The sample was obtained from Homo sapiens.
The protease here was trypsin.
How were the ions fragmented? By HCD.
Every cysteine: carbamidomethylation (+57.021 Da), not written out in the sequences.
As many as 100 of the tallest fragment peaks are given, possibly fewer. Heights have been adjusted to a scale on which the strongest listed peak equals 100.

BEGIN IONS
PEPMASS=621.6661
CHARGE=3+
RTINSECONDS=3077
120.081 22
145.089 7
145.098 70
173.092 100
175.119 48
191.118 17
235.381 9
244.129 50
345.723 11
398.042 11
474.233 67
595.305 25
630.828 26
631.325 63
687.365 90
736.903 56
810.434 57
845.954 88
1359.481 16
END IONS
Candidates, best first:
1. TAAFVLAMLSRVEPSDR	0.99
Mods: none; Molecular formula: C81H135N23O25S; Explained intensity: 84%; Cleavages seen: 8 of 16; Protein match: ATP-dependent RNA helicase DDX19A (DDX19A, Q9NUU7); Protein's organism: Homo sapiens; Measured neutral mass: 1861.976 Da; Residues whose order the peaks leave open: T1-A2, M8-E13, P14-D16
Fragment matches:
120.08: imm F
145.10: a2+
173.09: b2+
175.12: y1+
244.13: b3+
474.23: y4+
595.31: y10++
630.83: y11++
687.37: y12++
736.90: y13++
810.43: y14++
845.95: y15++